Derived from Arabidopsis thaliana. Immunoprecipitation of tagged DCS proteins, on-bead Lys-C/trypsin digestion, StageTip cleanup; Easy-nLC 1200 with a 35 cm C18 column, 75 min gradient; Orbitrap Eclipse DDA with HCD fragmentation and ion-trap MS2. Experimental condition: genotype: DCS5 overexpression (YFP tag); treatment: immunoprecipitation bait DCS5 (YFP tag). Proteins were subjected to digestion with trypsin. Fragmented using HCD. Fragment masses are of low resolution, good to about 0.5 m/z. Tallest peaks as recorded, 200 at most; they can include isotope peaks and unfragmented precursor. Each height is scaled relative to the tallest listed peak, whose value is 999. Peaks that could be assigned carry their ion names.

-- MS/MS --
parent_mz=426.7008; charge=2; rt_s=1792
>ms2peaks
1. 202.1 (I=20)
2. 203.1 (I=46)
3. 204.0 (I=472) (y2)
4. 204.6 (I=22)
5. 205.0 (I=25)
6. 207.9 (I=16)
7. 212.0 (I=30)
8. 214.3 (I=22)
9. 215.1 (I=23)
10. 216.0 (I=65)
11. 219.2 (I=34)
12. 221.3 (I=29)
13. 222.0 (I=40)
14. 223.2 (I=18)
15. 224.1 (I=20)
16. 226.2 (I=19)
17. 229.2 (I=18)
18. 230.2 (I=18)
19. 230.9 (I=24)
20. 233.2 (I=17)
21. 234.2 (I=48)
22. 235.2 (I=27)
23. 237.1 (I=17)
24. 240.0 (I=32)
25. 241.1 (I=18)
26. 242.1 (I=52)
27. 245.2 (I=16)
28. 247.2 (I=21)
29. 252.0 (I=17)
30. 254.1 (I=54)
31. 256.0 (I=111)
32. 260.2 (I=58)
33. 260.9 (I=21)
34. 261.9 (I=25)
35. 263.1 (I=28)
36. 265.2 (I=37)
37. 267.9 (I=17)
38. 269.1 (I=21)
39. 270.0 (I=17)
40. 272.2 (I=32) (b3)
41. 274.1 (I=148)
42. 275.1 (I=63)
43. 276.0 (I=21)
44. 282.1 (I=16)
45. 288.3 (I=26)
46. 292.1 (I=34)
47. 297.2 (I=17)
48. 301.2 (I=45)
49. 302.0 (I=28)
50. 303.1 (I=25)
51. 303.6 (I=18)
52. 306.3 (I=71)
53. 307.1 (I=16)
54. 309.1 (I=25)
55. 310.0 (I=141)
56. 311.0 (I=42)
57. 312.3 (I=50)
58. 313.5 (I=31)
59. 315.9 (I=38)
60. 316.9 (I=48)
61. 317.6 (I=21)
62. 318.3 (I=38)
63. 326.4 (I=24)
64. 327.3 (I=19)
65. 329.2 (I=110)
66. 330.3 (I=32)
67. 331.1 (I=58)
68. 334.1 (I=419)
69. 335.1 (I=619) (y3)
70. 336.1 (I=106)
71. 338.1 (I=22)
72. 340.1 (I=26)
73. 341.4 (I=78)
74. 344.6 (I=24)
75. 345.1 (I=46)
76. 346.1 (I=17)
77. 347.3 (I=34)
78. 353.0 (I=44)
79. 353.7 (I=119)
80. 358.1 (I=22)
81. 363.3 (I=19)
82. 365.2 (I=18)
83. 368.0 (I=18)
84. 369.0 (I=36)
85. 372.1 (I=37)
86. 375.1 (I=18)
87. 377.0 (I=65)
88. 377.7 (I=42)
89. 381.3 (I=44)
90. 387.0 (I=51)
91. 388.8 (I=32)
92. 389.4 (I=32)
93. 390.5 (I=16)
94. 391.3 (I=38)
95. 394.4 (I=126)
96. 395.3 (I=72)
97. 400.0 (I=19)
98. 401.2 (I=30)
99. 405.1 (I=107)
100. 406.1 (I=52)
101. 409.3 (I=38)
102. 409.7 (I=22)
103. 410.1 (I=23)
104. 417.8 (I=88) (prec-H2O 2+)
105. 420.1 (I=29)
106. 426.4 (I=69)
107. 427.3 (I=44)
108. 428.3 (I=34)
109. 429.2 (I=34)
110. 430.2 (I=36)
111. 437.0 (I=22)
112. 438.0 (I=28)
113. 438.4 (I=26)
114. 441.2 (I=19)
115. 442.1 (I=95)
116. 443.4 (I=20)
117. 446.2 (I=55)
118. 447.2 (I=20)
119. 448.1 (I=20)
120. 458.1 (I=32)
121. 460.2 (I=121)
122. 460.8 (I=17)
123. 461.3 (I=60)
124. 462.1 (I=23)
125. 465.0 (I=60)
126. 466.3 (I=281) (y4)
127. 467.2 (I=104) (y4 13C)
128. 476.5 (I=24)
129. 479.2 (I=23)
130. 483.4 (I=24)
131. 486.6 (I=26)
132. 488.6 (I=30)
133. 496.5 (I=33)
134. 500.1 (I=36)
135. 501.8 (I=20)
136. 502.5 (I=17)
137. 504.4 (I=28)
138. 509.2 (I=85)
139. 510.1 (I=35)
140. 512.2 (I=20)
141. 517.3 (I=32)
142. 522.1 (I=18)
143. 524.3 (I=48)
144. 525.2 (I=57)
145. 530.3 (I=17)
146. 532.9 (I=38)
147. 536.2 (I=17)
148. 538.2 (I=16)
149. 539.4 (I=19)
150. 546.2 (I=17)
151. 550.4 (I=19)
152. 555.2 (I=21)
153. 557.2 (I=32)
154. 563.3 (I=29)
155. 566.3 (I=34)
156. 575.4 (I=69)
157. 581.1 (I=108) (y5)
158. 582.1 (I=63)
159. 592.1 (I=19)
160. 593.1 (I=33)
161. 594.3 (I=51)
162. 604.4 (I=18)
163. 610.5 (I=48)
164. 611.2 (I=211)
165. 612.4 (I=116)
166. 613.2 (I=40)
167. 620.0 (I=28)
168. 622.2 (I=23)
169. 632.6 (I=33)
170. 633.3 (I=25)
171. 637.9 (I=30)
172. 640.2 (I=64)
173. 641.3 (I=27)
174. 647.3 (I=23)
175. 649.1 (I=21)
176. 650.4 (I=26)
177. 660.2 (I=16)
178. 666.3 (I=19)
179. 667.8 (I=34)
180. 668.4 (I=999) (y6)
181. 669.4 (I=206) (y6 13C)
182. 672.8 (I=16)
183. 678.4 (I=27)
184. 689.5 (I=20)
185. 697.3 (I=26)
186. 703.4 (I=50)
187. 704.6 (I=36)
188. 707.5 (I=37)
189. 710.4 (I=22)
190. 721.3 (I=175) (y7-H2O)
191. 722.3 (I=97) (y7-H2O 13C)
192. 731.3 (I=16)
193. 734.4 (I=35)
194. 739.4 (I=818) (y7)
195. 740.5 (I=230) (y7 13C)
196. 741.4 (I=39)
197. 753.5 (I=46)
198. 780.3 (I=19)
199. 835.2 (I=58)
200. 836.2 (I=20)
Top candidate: LASDMMGK 99%
Modified residues: none; Chemical formula: C34H61N9O12S2; Monoisotopic mass: 851.3881 Da; Precursor error: -1.2 ppm; Backbone bonds with an ion: 6 of 7; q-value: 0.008; Precursor neutral mass: 851.387 Da